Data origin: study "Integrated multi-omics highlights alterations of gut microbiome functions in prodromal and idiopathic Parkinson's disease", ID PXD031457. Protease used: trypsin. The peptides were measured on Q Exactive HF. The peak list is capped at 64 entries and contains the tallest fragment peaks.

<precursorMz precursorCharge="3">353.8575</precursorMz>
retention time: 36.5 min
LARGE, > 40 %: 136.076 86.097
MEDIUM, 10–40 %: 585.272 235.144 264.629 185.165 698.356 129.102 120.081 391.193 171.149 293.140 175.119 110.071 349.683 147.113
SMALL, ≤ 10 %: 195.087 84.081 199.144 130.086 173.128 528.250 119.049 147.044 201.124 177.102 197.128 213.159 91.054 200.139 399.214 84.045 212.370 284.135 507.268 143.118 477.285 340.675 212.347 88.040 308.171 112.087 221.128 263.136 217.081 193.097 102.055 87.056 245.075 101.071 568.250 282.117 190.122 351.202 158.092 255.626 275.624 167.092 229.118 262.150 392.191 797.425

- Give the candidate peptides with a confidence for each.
  YVVLGHSER
Confidence: 0.99
Alternative assignments: none

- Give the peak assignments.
  immonium E-H2O at 84.045; immonium L/I at 86.097; immonium E at 102.055; immonium H at 110.071; immonium R-NH3 at 112.087; immonium Y at 136.076; y1-NH3 at 158.092; internal GH-CO at 167.092; internal VV-CO at 171.149; y1 at 175.119; internal VL-CO at 185.165; internal GH at 195.087; internal VV at 199.144; internal VL at 213.159; internal SE at 217.081; a2 at 235.144; y4-H2O++ at 255.626; b2 at 263.136; y4++ at 264.629; internal GHS at 282.117; y5-H2O++ at 284.135; y5++ at 293.140; internal LGH at 308.171; y6-H2O++ at 340.675; y6++ at 349.683; y3 at 391.193; y7++ at 399.214; y4 at 528.250; y5-NH3 at 568.250; y5 at 585.272; y6 at 698.356; y7 at 797.425

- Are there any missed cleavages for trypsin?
  None.